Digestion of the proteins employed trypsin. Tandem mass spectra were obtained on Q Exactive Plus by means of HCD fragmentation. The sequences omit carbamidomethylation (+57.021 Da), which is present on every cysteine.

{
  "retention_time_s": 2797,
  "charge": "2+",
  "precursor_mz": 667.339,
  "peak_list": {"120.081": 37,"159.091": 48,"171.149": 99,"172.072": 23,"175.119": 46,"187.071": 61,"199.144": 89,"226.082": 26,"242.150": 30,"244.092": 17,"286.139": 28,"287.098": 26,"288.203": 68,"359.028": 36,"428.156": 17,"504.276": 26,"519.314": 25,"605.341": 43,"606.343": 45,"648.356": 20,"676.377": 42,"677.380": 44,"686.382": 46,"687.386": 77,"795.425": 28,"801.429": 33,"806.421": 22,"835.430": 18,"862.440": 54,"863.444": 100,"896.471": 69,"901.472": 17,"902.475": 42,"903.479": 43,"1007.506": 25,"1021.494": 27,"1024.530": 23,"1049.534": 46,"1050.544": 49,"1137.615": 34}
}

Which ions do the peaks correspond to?
- 175.12: y(1) +R
- 288.20: y(2) +L
- 686.38: y(6)
- 901.47: y(8) +TN
- 187.07: b(2) +GE
- 286.14: b(3) +V
- 120.08: Imm-F

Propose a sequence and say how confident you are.
* GEVFTNPSDVLR (confidence 0.99)

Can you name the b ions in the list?
b2 and b3.

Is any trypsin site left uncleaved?
There are none.

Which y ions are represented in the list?
y1, y2, y6 and y8.

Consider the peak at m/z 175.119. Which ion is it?
m/z 175.119, ion y(1), the last residue (R), charge 1+.